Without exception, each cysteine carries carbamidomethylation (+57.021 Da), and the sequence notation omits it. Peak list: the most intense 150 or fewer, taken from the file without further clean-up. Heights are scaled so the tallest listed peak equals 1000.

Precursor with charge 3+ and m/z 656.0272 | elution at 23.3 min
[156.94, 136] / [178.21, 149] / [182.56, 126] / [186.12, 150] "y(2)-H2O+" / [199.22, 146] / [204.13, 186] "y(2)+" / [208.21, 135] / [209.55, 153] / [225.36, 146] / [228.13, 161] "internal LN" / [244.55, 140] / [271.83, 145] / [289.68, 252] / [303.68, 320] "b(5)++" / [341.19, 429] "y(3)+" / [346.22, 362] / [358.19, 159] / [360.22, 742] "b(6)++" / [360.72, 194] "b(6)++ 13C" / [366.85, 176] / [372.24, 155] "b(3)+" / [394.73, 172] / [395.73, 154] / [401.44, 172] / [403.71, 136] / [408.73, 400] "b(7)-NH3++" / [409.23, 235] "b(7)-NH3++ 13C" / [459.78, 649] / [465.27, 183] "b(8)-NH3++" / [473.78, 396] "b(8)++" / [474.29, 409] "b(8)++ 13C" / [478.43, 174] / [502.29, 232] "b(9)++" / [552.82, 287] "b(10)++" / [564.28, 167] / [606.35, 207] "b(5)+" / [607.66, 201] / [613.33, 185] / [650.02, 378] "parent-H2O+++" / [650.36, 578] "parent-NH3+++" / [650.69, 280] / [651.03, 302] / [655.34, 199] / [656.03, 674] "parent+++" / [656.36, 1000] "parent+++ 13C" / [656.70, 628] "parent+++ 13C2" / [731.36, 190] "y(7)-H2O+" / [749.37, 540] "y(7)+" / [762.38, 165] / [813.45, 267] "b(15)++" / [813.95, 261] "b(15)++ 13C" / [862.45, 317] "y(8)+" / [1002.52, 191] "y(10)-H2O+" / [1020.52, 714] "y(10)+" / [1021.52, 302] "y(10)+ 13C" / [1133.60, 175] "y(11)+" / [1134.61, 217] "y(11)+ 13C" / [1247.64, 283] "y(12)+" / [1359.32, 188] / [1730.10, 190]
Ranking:
1. RSKPHLNIGTIGHVDHGK: firm, 99%
Formula: C85H140N30O24
Monoisotopic mass: 1965.0657 Da
Share of listed intensity explained: 67%
Cleavages seen: 10 of 17
Protein: Elongation factor Tu (tuf, A5FIJ9)
Position in protein: 8-25
Species: Flavobacterium johnsoniae
Measured neutral mass: 1965.060 Da

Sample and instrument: The sample originates from Flavobacterium johnsoniae UW101. Conditions of this sample: strain: UW101; extract: SDS-PAGE gel bands, trypsin digest. The digestion used trypsin. Which instrument? Orbitrap Fusion Lumos.